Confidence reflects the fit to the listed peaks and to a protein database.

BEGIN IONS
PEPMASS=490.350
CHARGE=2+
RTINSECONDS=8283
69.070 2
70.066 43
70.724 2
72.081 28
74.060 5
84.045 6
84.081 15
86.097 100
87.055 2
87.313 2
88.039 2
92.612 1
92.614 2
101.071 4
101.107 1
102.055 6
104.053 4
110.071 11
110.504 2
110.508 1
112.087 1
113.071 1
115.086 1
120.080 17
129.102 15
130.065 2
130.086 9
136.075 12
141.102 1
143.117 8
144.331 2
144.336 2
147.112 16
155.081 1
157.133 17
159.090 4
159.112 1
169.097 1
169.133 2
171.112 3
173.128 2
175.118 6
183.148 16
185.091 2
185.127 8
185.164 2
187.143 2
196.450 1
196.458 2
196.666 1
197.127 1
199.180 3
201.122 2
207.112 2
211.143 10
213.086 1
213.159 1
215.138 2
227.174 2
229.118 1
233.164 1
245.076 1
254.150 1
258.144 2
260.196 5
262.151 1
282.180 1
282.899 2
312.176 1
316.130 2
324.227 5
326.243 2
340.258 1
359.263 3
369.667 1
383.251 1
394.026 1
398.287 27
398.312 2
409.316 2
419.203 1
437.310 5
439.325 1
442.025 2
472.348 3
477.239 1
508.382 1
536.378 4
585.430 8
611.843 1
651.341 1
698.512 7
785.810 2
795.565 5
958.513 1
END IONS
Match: LAPLLLVLK
How sure: 99%
Modified residues: none | Elemental formula: C49H90N10O10 | Bonds covered: 7 of 8 | Protein match: UDP-glucose ceramide glucosyltransferase-like 1 (UGGT1, A0A671YMB6) | Position in protein: 994-1002 | Protein's organism: Sparus aurata | Precursor neutral mass: 978.685 Da | Stretches of unproven order: L1-A2
Fragment matches: 70.066: Imm-P | 72.081: Imm-V | 84.081: Imm-K-NH3 | 86.097: Imm-L/I | 101.107: Imm-K | 129.102: y1-H2O | 130.086: y1-NH3 | 141.102: int. AP-CO | 147.112: y1 | 157.133: a2 | 169.097: int. AP | 183.148: int. PL-CO | 185.127: b2 | 185.164: int. LV-CO | 199.180: int. LL-CO | 211.143: int. PL | 213.159: int. LV | 227.174: int. LL | 260.196: y2 | 282.180: b3 | 324.227: int. PLL | 326.243: int. LLV | 340.258: int. LLL | 359.263: y3 | 398.287: y7^2+ | 437.310: int. PLLL | 439.325: int. LLLV | 472.348: y4 | 536.378: int. PLLLV | 585.430: y5 | 698.512: y6 | 795.565: y7

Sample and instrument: Material from Sparus aurata was analysed. Recorded for this sample: material: skin mucus; treatment: hypoxia. The enzyme used for digestion was trypsin. Tandem mass spectra were obtained on Q Exactive.